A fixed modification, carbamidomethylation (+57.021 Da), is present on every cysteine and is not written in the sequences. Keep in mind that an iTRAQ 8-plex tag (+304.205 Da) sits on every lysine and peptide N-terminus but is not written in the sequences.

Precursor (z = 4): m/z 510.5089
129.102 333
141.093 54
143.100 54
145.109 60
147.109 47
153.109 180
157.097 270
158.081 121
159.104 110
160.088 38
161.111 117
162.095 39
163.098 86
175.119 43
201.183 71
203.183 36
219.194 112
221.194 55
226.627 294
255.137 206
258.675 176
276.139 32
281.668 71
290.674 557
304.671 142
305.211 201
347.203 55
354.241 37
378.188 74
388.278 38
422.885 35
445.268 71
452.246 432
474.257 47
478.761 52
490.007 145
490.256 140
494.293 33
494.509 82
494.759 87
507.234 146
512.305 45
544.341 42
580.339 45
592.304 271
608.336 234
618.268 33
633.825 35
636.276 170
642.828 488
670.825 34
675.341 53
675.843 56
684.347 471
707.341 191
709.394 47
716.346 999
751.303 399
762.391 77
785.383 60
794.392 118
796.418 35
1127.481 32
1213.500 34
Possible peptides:
- M(ox)GVM(ox)TKDECTAR - 99%
Elemental formula: C68[13C]14H143N23[15N]2O28S3 | Theoretical neutral mass: 2038.0107 Da | Precursor error: -2.1 ppm | Organism: Phaeodactylum tricornutum | Neutral mass: 2038.006 Da | Stretches of unproven order: G2-V3, T10-A11
Fragment ions: 129.102 int GV-CO; 157.097 int GV; 175.119 y1; 305.211 tag ion; 347.203 y3; 445.268 b2-CH4SO; 452.246 b1; 494.509 precursor-CH4SO^4; 494.759 precursor-CH4SO^4+i; 507.234 y4; 544.341 b3-CH4SO; 580.339 a3; 592.304 y7^2; 608.336 b3; 618.268 y5-H2O; 633.825 y8-H2O^2; 636.276 y5; 642.828 y8^2; 684.347 y9-CH4SO^2; 707.341 y9-H2O^2; 716.346 y9^2; 751.303 y6; 762.391 y11-CH4SO^2; 785.383 y11-H2O^2; 794.392 y11^2; 796.418 int M(ox)TKD

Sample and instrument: In terms of species, the sample is from Phaeodactylum tricornutum. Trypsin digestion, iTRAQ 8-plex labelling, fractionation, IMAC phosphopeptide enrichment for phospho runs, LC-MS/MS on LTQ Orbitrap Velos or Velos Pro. Recorded for this sample: material: cells. Digestion: trypsin. Spectra were acquired on LTQ Orbitrap Velos.